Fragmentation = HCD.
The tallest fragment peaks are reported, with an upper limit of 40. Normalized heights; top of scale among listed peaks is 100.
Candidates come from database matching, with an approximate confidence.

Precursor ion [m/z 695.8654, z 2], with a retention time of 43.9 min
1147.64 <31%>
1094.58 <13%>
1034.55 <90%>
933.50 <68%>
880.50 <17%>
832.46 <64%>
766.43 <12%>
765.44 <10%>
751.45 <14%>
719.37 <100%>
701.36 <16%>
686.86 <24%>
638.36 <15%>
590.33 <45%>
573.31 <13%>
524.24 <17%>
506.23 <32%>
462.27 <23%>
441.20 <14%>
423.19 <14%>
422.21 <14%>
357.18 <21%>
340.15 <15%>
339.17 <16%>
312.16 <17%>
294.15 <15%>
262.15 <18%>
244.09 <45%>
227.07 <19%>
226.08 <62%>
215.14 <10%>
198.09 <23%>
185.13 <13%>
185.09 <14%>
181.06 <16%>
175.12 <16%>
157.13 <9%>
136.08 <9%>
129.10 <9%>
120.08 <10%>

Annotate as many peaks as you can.
y_1 175.12
y_2 262.15
y_4 462.27
y_5 590.33
y_6 719.37
y_7 832.46
y_8 933.50
y_9 1034.55
y_10 1147.64
b_2 244.09
b_3 357.18
y_5-NH3 573.31
y_6-H2O 701.36
b_2-H2O 226.08
b_2-NH3 227.07
b_3-H2O 339.17
b_3-NH3 340.15
b_4-NH3 441.20
p-H2O 2+ 686.86
IT internal 215.14

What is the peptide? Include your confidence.
QDITTLEQSISR (0.99)

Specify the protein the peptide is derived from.
Leucine-rich repeat flightless-interacting protein 2 (LRRFIP2, Q9Y608), residues 642 to 653.

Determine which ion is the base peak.
Peak m/z 719.37 -> y_6: the last 6 residues (EQSISR), charge 1+.

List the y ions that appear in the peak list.
y1, y2, y4, y5, y6, y7, y8, y9 and y10.